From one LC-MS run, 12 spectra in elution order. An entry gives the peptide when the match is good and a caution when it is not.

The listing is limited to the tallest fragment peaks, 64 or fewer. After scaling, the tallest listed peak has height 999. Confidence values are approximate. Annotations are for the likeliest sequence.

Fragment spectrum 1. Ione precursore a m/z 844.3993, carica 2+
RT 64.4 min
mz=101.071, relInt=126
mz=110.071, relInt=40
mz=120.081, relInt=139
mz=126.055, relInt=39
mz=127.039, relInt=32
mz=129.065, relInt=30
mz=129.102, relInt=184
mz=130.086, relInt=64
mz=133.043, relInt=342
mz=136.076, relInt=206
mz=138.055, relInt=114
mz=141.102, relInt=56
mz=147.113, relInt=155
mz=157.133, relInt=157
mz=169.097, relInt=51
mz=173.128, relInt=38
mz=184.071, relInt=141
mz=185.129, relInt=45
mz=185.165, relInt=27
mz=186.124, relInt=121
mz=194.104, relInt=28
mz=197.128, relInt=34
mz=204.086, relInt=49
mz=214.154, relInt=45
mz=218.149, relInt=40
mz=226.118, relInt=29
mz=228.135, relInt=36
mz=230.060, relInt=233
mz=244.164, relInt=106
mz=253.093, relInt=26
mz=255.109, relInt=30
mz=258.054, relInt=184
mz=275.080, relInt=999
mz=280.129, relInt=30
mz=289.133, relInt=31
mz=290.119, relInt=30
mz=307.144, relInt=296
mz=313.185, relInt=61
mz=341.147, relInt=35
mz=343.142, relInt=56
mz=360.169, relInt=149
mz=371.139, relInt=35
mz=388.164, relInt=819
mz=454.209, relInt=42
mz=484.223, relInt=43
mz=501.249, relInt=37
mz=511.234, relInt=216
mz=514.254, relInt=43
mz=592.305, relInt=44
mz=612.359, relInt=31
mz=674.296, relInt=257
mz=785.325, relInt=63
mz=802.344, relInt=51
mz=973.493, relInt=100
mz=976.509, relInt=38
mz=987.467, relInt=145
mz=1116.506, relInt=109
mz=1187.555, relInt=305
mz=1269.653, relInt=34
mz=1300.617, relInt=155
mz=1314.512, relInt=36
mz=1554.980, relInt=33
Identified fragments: Q immonium at 101.071; F immonium at 120.081; y1-H2O at 129.102; y1-NH3 at 130.086; a1 at 133.043; Y immonium at 136.076; y1 at 147.113; int(LA-CO) at 157.133; int(LA) at 185.129; int(NL) at 228.135; b2-NH3 at 258.054; b2 at 275.080; y2-H2O at 289.133; y2-NH3 at 290.119; y2 at 307.144; a3 at 360.169; b3-NH3 at 371.139; b3 at 388.164; y3 at 454.209; b4-NH3 at 484.223; b4 at 501.249; y4 at 511.234; y5 at 674.296; y6-NH3 at 785.325; y6 at 802.344; y7 at 987.467; y8 at 1116.506; y9 at 1187.555; y10 at 1300.617
Potential peptides:
1. C[Carbamidomethyl]NLLAEK[Carbamidomethyl]QYGFC[Carbamidomethyl]K - 0.75

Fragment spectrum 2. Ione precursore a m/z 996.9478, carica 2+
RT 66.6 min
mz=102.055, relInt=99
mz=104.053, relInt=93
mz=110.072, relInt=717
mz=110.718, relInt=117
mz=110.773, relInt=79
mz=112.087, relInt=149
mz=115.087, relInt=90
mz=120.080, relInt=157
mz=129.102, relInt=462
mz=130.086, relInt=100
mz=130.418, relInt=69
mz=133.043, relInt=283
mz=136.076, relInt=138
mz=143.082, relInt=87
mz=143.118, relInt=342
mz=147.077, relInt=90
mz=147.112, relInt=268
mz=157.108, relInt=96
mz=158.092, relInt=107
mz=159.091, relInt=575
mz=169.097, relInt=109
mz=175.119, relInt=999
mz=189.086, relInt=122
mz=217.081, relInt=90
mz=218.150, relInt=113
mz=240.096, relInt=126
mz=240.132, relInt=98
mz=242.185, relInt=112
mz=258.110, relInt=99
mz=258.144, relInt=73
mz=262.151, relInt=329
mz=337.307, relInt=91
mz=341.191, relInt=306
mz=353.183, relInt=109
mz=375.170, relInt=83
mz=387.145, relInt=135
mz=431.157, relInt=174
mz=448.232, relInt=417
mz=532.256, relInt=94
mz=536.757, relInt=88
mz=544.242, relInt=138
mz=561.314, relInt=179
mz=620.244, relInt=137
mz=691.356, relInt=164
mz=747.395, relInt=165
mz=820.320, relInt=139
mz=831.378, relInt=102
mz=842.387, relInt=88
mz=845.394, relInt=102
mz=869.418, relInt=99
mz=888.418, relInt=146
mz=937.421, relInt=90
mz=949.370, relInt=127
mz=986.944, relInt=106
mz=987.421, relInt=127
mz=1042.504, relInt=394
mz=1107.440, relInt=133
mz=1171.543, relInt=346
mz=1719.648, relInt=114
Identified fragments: E immonium at 102.055; H immonium at 110.072; R-NH3 immonium at 112.087; C(cam) immonium at 133.043; y1-H2O at 157.108; y1-NH3 at 158.092; W immonium at 159.091; y1 at 175.119; a2 at 189.086; b2 at 217.081; y2 at 262.151; y3 at 448.232; y4 at 561.314; b5 at 620.244; y5 at 747.395; b7 at 820.320; b8 at 949.370; precursor-H2O 2+ at 986.944; precursor-NH3 2+ at 987.421; y8 at 1042.504; b10 at 1107.440; y9 at 1171.543
Potential peptides:
1. SEC[Carbamidomethyl]SRAEETGHWLWSR as its M+2 isotope - 0.99

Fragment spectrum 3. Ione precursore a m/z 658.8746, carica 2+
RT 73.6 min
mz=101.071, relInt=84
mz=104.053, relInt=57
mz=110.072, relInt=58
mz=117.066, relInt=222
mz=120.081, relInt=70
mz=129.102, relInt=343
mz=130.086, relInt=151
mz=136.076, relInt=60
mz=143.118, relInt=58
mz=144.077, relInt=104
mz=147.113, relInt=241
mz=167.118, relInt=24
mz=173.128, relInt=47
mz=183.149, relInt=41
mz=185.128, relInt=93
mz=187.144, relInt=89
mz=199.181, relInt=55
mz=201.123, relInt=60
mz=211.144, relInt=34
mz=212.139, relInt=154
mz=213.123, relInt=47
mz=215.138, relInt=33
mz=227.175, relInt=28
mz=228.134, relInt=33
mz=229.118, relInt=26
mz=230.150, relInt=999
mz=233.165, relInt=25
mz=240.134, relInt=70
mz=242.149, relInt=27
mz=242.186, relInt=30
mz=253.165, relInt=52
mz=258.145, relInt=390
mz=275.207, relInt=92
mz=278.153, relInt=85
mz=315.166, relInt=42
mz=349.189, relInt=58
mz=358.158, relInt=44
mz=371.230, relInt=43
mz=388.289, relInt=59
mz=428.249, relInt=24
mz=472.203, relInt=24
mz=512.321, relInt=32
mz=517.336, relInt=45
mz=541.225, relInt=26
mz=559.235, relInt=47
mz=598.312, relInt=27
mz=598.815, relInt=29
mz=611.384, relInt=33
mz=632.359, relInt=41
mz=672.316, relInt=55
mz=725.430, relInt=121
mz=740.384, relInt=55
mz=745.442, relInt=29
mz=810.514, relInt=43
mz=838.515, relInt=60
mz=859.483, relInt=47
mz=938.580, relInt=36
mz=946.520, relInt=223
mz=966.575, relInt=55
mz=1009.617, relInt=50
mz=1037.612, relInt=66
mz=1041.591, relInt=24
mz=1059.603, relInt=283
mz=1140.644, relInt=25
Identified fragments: a1 at 117.066; y1-H2O at 129.102; y1-NH3 at 130.086; y1 at 147.113; int(LS-CO) at 173.128; int(LL-CO) at 199.181; int(LS) at 201.123; int(LL) at 227.175; int(NL) at 228.134; int(LD) at 229.118; a2 at 230.150; b2-H2O at 240.134; int(IK) at 242.186; b2 at 258.145; y2 at 275.207; int(LSN) at 315.166; int(LDE) at 358.158; b3 at 371.230; y3 at 388.289; int(LLSN) at 428.249; int(NLDE) at 472.203; y4 at 517.336; y5 at 632.359; y6 at 745.442; y7 at 859.483; y8 at 946.520; y9-H2O at 1041.591; y9 at 1059.603
Potential peptides:
1. [Carbamidomethyl]-SLLSNLDEIKK - 0.60

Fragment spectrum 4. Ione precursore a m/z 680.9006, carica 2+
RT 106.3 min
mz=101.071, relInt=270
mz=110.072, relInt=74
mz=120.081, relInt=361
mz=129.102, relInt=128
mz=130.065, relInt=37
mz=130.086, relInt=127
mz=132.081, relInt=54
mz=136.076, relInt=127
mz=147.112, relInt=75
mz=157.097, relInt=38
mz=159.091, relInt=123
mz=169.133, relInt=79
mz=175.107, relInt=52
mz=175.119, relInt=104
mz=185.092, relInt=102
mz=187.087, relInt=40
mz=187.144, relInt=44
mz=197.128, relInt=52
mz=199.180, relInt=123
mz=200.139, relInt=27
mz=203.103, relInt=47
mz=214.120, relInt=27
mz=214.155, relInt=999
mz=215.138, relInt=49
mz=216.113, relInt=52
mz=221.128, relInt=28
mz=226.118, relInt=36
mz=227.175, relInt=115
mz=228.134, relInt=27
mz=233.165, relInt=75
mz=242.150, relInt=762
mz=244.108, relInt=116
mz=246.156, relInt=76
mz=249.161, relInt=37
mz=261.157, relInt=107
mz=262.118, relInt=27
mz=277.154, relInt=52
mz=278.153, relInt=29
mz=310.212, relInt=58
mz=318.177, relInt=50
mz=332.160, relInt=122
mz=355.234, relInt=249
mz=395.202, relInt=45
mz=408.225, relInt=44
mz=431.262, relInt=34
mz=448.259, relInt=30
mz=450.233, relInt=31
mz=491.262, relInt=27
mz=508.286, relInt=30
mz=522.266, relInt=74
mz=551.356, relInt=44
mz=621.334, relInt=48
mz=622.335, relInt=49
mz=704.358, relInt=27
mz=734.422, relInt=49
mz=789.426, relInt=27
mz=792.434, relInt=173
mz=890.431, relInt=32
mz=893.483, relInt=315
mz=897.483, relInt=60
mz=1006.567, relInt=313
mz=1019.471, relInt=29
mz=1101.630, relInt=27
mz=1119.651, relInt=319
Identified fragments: a1 at 101.071; Y immonium at 136.076; y1 at 175.119; int(LT-CO) at 187.144; int(LT-H2O) at 197.128; int(LL-CO) at 199.180; int(NL-CO) at 200.139; a2 at 214.155; int(LT) at 215.138; int(LL) at 227.175; int(NL) at 228.134; b2 at 242.150; b3 at 355.234; y3 at 395.202; y4-NH3 at 491.262; y4 at 508.286; b5-H2O at 551.356; y5 at 622.335; y7 at 792.434; y8 at 893.483; y9 at 1006.567; y10-H2O at 1101.630; y10 at 1119.651
Potential peptides:
1. [Carbamidomethyl]-ALLLTLGNLGYR - 0.70

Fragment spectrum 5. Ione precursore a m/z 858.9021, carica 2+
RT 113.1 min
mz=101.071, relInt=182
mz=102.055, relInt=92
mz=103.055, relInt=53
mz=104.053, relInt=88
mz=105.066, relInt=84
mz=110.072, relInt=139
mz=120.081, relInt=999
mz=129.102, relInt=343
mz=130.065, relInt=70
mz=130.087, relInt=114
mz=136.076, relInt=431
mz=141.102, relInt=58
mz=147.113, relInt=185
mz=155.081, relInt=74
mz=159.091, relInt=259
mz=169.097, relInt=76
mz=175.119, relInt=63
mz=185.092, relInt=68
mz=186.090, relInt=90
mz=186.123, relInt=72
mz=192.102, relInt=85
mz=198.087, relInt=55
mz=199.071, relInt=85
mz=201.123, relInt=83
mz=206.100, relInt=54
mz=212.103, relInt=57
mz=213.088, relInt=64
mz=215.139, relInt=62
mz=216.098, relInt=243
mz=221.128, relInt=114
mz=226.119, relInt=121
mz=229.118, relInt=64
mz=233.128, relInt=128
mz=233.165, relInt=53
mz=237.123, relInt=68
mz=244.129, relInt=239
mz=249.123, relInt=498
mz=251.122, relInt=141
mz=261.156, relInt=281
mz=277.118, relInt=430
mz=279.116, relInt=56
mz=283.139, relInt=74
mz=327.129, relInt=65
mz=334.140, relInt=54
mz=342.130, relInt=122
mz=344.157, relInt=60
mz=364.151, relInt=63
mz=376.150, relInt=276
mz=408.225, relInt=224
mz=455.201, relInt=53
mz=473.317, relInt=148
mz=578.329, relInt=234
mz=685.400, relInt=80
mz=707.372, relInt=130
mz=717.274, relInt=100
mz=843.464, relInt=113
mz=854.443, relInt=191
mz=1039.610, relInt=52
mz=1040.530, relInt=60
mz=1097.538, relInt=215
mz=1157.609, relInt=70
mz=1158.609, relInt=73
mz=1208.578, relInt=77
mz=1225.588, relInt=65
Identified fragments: Q immonium at 101.071; E immonium at 102.055; F immonium at 120.081; y1-H2O at 129.102; y1-NH3 at 130.087; y1 at 147.113; W immonium at 159.091; int(SQ-H2O) at 198.087; int(SQ) at 216.098; y2-NH3 at 244.129; a2 at 249.123; y2 at 261.156; b2 at 277.118; int(FEG) at 334.140; int(SQQ) at 344.157; b3 at 364.151; y3 at 408.225; y5 at 578.329; y6 at 707.372; y7 at 854.443; y8 at 1040.530; y9 at 1097.538; y10-NH3 at 1208.578
Potential peptides:
1. FESQQGWFEGLFNK - 0.99

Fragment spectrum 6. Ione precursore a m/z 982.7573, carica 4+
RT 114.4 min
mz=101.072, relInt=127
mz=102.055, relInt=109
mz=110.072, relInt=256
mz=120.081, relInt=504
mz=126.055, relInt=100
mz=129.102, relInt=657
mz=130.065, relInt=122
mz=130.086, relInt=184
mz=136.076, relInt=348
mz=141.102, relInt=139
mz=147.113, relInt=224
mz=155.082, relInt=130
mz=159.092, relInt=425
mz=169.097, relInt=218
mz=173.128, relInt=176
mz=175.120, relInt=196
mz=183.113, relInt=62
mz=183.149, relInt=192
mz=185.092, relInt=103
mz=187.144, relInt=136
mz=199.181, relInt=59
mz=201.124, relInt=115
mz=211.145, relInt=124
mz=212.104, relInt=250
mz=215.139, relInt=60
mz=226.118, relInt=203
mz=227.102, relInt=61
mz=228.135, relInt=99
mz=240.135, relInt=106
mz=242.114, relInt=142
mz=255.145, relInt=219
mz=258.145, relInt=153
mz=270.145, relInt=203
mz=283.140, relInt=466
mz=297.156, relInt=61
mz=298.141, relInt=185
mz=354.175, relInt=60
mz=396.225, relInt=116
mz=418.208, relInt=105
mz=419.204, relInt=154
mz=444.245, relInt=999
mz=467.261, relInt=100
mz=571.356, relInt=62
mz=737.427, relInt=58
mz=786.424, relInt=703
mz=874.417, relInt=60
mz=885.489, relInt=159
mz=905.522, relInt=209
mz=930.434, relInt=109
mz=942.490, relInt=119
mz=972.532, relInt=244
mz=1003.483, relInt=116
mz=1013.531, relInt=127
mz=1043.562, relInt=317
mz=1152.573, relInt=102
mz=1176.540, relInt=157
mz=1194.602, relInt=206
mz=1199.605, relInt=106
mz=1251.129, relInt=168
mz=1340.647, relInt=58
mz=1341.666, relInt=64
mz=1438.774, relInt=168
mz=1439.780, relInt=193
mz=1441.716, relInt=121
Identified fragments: Q immonium at 101.072; Y immonium at 136.076; W immonium at 159.092; y1 at 175.120; a2 at 183.149; b2 at 211.145; int(PGG) at 212.104; int(APG) at 226.118; int(ASV-H2O) at 240.135; int(GPS) at 242.114; int(ASV) at 258.145; int(PAN) at 283.140; b4 at 396.225; int(PGGAIA) at 467.261; y6 at 786.424; y7 at 885.489; b18 2+ at 930.434; y8 at 972.532; y9 at 1043.562; b24-H2O 2+ at 1199.605; b28-H2O 2+ at 1340.647; y14 at 1438.774; y14 M+1 at 1439.780; b30 2+ at 1441.716
Potential peptides:
1. LPANQYTWSSRGPSADGALGVSISAPGGAIASVPNWTLR as its M+3 isotope - 0.60

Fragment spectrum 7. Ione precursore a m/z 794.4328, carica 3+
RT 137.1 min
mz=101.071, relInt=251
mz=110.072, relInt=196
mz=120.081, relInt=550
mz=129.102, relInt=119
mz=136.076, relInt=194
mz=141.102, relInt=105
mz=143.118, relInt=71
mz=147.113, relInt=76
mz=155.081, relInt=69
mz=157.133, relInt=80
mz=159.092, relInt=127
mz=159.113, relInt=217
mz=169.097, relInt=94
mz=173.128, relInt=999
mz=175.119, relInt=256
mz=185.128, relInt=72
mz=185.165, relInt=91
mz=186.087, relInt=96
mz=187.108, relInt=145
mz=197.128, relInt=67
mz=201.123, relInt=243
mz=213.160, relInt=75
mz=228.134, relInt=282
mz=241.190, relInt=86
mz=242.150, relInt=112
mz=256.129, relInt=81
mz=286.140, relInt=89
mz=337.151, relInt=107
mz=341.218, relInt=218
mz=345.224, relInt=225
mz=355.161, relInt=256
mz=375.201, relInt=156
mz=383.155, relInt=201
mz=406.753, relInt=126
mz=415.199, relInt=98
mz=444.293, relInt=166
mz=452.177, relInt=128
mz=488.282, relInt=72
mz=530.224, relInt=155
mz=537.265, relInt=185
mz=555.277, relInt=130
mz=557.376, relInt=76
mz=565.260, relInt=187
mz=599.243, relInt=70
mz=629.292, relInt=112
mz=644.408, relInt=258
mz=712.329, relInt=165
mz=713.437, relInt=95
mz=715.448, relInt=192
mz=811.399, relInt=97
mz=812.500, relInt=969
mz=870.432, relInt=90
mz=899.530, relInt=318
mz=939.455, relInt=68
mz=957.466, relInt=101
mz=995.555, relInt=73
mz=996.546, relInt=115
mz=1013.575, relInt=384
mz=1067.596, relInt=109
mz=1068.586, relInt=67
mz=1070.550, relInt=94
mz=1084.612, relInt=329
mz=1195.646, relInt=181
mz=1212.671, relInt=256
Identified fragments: Q immonium at 101.071; F immonium at 120.081; int(PA-CO) at 141.102; int(PA) at 169.097; a2 at 173.128; y1 at 175.119; int(LV-CO) at 185.165; int(AN) at 186.087; b2 at 201.123; int(LV) at 213.160; int(VQ) at 228.134; int(QL) at 242.150; int(SPA) at 256.129; int(VQL) at 341.218; y3 at 345.224; int(FVQ) at 375.201; int(IDN[Ammonia-loss]G) at 383.155; y8 2+ at 406.753; int(N[Ammonia-loss]GIF) at 415.199; y4 at 444.293; b5-H2O at 452.177; y5 at 557.376; b6-H2O at 565.260; y6 at 644.408; b7-H2O at 712.329; y7 at 715.448; b8-H2O at 811.399; y8 at 812.500; y9 at 899.530; b9-H2O at 939.455; b9 at 957.466; y10-H2O at 995.555; y10-NH3 at 996.546; y10 at 1013.575; b10 at 1070.550; y11 at 1084.612; y12-NH3 at 1195.646; y12 at 1212.671
Potential peptides:
1. SIDN[Ammonia-loss]GIFVQLVQANSPASLVGLR - 0.70

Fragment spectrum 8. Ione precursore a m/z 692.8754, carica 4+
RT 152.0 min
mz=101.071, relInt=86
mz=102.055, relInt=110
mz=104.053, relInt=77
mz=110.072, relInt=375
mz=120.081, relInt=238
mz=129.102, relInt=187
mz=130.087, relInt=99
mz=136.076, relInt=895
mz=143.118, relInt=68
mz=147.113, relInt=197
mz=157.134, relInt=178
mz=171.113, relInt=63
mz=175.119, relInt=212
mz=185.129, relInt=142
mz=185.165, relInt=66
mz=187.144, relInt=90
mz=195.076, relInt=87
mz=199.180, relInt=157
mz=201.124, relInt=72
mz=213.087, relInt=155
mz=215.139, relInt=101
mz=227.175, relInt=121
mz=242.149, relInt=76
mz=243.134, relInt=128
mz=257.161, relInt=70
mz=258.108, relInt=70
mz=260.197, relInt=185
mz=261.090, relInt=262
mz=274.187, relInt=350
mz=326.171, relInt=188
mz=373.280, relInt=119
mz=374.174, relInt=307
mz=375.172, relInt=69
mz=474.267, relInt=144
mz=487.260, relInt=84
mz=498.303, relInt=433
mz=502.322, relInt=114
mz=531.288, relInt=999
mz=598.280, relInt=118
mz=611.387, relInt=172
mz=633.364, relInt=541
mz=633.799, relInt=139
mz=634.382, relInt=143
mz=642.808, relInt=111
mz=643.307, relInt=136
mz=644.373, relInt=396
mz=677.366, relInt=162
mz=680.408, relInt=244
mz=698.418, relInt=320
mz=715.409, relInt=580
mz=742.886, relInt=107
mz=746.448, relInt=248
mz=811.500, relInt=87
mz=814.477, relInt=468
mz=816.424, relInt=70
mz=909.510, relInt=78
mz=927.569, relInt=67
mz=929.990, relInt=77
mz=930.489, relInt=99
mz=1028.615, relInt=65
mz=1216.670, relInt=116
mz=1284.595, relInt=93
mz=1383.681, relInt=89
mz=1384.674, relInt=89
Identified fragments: E immonium at 102.055; M immonium at 104.053; H immonium at 110.072; a2 at 157.134; y1 at 175.119; b2 at 185.129; b3 at 242.149; y2-NH3 at 257.161; int(GAE) at 258.108; y2 at 274.187; y4 at 474.267; y5 at 531.288; b11-H2O 2+ at 598.280; b12-H2O 2+ at 633.799; b12 2+ at 642.808; b12 2+ M+1 at 643.307; y6 at 644.373; y7 at 715.409; y8 at 814.477; y9 at 927.569; y10 at 1028.615; b12 at 1284.595; b13 at 1383.681; b13 M+1 at 1384.674
Potential peptides:
1. IAGC[Carbamidomethyl]LHMTVETAVLIETLVALGAEVR as its M+2 isotope - 0.99

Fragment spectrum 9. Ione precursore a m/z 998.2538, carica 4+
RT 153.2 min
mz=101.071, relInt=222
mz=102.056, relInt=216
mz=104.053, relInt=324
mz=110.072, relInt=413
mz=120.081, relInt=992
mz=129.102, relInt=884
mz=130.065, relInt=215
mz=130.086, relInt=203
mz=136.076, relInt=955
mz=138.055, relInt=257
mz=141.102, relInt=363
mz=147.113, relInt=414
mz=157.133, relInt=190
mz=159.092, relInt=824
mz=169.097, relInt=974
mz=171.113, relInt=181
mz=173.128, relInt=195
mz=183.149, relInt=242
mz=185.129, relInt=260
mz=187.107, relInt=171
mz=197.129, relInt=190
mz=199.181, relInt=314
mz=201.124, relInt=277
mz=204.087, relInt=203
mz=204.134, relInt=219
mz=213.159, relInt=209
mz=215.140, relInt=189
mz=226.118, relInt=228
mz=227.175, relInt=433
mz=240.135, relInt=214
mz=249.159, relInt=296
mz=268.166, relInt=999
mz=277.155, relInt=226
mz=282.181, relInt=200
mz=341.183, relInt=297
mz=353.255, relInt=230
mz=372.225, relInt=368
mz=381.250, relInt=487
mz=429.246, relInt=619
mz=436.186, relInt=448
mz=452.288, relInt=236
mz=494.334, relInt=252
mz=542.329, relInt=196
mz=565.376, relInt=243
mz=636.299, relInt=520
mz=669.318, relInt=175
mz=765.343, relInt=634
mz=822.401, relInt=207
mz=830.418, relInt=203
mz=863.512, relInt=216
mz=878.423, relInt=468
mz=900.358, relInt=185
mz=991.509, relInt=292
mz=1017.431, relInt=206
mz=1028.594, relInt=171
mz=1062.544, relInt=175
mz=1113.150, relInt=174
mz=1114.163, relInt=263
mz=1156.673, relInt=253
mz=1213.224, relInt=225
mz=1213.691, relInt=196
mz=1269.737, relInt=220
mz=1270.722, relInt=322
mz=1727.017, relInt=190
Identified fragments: Q immonium at 101.071; a1 at 102.056; M immonium at 104.053; y1-H2O at 129.102; y1-NH3 at 130.086; y1 at 147.113; int(PDK) at 341.183; y3 at 436.186; y5 at 636.299; int(PDKQEA) at 669.318; y6 at 765.343; y14 2+ at 830.418; y7 at 878.423; b8-H2O at 900.358; y8 at 991.509; b9 at 1017.431; y9 at 1062.544
Potential peptides:
1. EDDKDVESVMNSVVSLLLILEPDKQEALIESLC[Carbamidomethyl]EK as its M+2 isotope - 0.50
2. EDDKDVESVMN[Deamidated]SVVSLLLILEPDKQEALIESLC[Carbamidomethyl]EK as its M+1 isotope - 0.40
Either deamidation, or the instrument picked a heavier isotope.

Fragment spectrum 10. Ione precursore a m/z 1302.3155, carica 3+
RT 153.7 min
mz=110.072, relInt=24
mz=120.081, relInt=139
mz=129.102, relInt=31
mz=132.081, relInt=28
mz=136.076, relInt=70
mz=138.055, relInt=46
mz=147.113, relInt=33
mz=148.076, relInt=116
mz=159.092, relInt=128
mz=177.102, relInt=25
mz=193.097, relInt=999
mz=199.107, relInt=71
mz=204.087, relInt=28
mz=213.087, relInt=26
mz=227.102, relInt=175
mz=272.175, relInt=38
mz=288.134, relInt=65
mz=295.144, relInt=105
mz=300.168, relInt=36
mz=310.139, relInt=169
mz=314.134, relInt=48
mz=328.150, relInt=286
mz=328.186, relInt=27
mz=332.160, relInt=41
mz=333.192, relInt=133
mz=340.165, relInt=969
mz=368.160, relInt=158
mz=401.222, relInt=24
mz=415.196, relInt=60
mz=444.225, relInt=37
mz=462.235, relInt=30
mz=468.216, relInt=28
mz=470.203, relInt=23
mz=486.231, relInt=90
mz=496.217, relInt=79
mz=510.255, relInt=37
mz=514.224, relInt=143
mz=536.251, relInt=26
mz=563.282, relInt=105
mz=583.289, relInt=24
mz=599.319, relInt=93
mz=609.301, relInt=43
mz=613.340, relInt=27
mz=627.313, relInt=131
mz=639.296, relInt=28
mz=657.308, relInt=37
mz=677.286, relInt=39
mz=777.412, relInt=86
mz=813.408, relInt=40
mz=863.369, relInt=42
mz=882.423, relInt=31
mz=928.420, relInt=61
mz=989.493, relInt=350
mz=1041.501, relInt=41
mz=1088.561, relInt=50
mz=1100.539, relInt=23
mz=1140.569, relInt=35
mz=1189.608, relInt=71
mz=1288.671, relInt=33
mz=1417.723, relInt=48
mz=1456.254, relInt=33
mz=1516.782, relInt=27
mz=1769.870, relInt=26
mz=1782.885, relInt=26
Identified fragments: H immonium at 110.072; F immonium at 120.081; y1-H2O at 129.102; Y immonium at 136.076; y1 at 147.113; W immonium at 159.092; a1 at 193.097; int(PE-CO) at 199.107; int(PD) at 213.087; int(PE) at 227.102; int(WI-CO) at 272.175; int(TW) at 288.134; int(WI) at 300.168; int(PET-H2O) at 310.139; int(PDT) at 314.134; int(PET) at 328.150; int(DLV) at 328.186; y2 at 333.192; a2 at 340.165; b2 at 368.160; int(IWD) at 415.196; y3-H2O at 444.225; y3 at 462.235; y4 at 563.282; int(PETWI) at 627.313; int(PDTITE) at 657.308; b5-H2O at 677.286; y6 at 777.412; b6-H2O at 863.369; y8 at 989.493; y9 at 1088.561; y20 2+ at 1100.539; y10 at 1189.608; y11 at 1288.671; y12 at 1417.723; y13 at 1516.782; y15 at 1782.885
Potential peptides:
1. [Carbamidomethyl]-YFPETWIWDLVVVSSSGVHEVEVTVPDTITEWK - 0.35

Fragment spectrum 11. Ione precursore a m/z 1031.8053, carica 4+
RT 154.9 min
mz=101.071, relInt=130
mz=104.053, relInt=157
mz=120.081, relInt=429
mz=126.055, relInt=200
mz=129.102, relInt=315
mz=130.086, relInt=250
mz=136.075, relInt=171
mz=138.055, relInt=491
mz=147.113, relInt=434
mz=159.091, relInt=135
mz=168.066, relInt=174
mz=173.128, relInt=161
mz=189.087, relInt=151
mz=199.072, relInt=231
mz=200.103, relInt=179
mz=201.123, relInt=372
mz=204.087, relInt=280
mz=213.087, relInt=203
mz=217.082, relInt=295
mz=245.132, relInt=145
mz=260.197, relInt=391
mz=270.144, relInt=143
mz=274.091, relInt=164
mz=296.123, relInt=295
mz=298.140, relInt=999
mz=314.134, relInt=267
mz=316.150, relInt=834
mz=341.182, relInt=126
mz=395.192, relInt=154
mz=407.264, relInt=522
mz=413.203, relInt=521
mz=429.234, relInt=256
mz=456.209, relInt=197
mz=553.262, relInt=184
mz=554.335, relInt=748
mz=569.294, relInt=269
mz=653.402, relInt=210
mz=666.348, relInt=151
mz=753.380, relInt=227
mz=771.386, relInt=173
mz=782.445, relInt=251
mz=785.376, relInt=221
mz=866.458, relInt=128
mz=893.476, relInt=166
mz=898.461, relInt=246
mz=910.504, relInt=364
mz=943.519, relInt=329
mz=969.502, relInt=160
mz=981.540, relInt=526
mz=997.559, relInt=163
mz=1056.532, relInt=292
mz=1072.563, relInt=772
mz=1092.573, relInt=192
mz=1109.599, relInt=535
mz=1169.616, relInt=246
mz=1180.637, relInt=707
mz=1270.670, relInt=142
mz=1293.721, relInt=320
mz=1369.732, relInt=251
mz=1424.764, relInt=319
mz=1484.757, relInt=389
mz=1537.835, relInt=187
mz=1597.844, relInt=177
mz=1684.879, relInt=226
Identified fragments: Q immonium at 101.071; M immonium at 104.053; F immonium at 120.081; y1-H2O at 129.102; y1-NH3 at 130.086; y1 at 147.113; int(TV-CO) at 173.128; a2 at 189.087; b2-H2O at 199.072; int(AQ) at 200.103; int(TV) at 201.123; b2 at 217.082; int(IM) at 245.132; y2 at 260.197; b3-H2O at 298.140; b3 at 316.150; y3 at 407.264; int(PTVD) at 413.203; b4 at 429.234; y4 at 554.335; b6-H2O at 569.294; y5 at 653.402; y6 at 782.445; y7-NH3 at 893.476; y7 at 910.504; b9 at 943.519; y8 at 981.540; b10 at 1072.563; y9-NH3 at 1092.573; y9 at 1109.599; b11 at 1169.616; y10 at 1180.637; b12 at 1270.670; y11 at 1293.721; b13 at 1369.732; y12 at 1424.764; b14 at 1484.757; y13 at 1537.835; b15 at 1597.844; b16 at 1684.879
Potential peptides:
1. DTVLSALSREPTVDISP[Oxidation]DTVGTLSLIMLAQAQEVFFLK as its M+3 isotope - 0.55
2. DTVLSALSREPTVDISPDTVGTLSLIM[Oxidation]LAQAQEVFFLK as its M+3 isotope - 0.45
The doubt is over which residue is modified.
Protein's organism: Mus musculus

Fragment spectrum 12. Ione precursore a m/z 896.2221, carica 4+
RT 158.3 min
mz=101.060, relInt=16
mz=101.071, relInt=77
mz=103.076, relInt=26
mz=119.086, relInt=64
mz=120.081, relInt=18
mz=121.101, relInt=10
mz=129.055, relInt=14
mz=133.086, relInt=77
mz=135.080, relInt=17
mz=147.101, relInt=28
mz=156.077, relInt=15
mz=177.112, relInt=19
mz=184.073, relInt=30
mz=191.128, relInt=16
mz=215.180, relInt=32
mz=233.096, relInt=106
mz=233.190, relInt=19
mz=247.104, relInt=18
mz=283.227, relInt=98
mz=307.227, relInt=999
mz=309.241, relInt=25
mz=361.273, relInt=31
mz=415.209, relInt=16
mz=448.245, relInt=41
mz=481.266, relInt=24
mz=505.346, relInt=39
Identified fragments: -
Potential peptides: no peptide assigned

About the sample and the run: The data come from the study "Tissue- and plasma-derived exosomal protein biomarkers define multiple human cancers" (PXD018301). Species in the dataset: Homo sapiens and Mus musculus. Recorded for this sample: strain: Pan02 (pancreatic cancer cell line); material: exosomes from cell culture supernatant; extract: sequential ultracentrifugation, tryptic digest. Digested with trypsin. The spectra were recorded with HCD fragmentation.